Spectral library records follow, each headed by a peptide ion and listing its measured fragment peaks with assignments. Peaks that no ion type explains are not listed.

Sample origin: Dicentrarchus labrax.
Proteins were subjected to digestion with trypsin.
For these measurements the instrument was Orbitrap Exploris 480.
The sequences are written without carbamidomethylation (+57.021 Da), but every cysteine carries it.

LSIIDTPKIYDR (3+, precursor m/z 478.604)
- 136.075,162 (Y immonium)
- 173.128,999 (a2)
- 175.119,483 (y1)
- 201.124,741 (b2)
- 314.208,67 (b3)
- 330.166,112 (int(IDT))
- 342.203,77 (int(IID))
- 396.224,328 (y6^2)
- 446.750,309 (y7^2)
- 453.210,152 (y3)
- 495.254,172 (y8-H2O^2)
- 504.261,387 (y8^2)
- 551.801,146 (y9-H2O^2)
- 560.804,683 (y9^2)
- 566.294,217 (y4)
- 608.341,74 (y10-H2O^2)
- 617.345,420 (y10^2)
- 651.861,143 (y11-H2O^2)
- 660.861,583 (y11^2)
- 694.387,103 (y5)
- 791.440,771 (y6)
- 892.489,288 (y7)
- 1007.517,548 (y8)
- 1120.596,287 (y9)
How sure: 99%

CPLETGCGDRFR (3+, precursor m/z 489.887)
- 120.081,203 (F immonium)
- 133.043,401 (a1)
- 159.076,50 (int(TG))
- 175.119,258 (y1)
- 183.149,165 (int(PL-CO))
- 211.145,109 (int(PL))
- 239.648,109 (y3^2)
- 258.091,53 (b2)
- 322.187,53 (y2)
- 371.176,130 (b3)
- 434.198,167 (y7^2)
- 436.543,251 (y11^3)
- 478.290,75 (y3)
- 483.884,354 (p-H2O^3)
- 484.722,531 (y8^2)
- 540.237,203 (y9-H2O^2)
- 549.243,779 (y9^2)
- 597.277,57 (y10-NH3^2)
- 605.786,999 (y10^2)
- 633.312,62 (y5-NH3)
- 645.800,60 (y11-NH3^2)
- 654.312,468 (y11^2)
- 951.414,56 (y8-NH3)
How sure: 99%

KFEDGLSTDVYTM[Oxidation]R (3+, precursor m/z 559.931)
- 120.081,448 (F immonium)
- 136.076,892 (Y immonium)
- 158.092,167 (y1-NH3)
- 175.119,876 (y1)
- 293.636,149 (y4^2)
- 359.203,283 (y3-CH4SO)
- 423.201,542 (y3)
- 520.236,258 (b4)
- 522.268,831 (y4-CH4SO)
- 577.257,326 (b5)
- 586.263,999 (y4)
- 621.337,304 (y5-CH4SO)
- 685.334,328 (y5)
- 690.347,460 (b6)
- 736.363,328 (y6-CH4SO)
- 777.375,162 (b7)
- 800.360,268 (y6)
- 993.455,580 (b9)
How sure: 99%

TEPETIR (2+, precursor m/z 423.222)
- 175.119,165 (y1)
- 187.144,18 (int(TI-CO))
- 199.108,72 (int(EP-CO))
- 203.103,662 (a2)
- 213.087,20 (b2-H2O)
- 215.139,25 (int(TI))
- 227.103,68 (int(EP))
- 231.097,216 (b2)
- 288.203,24 (y2)
- 299.172,44 (y5-H2O^2)
- 308.176,625 (y5^2)
- 328.150,36 (b3)
- 389.250,195 (y3)
- 500.280,42 (y4-H2O)
- 518.293,201 (y4)
- 597.335,23 (y5-H2O)
- 598.322,51 (y5-NH3)
- 615.347,999 (y5)
How sure: 99%

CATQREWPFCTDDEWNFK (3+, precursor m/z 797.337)
- 120.081,469 (F immonium)
- 129.102,387 (y1-H2O)
- 130.085,143 (y1-NH3)
- 133.043,540 (a1)
- 147.113,297 (y1)
- 159.092,686 (W immonium)
- 204.080,526 (a2)
- 217.134,369 (int(PF-CO))
- 232.076,279 (b2)
- 245.128,262 (int(PF))
- 294.182,215 (y2)
- 408.228,247 (y3)
- 466.706,215 (b7^2)
- 515.232,351 (b8^2)
- 594.304,217 (y4)
- 723.347,168 (y5)
- 746.326,535 (b6)
- 838.377,213 (y6)
- 904.414,372 (a7)
- 932.405,999 (b7)
- 953.398,281 (y7)
- 1054.450,442 (y8)
- 1079.966,206 (y16^2)
- 1148.535,139 (a9)
- 1176.533,266 (b9)
- 1197.450,133 (y9-NH3)
- 1214.481,534 (y9)
- 1458.603,204 (y11)
How sure: 99%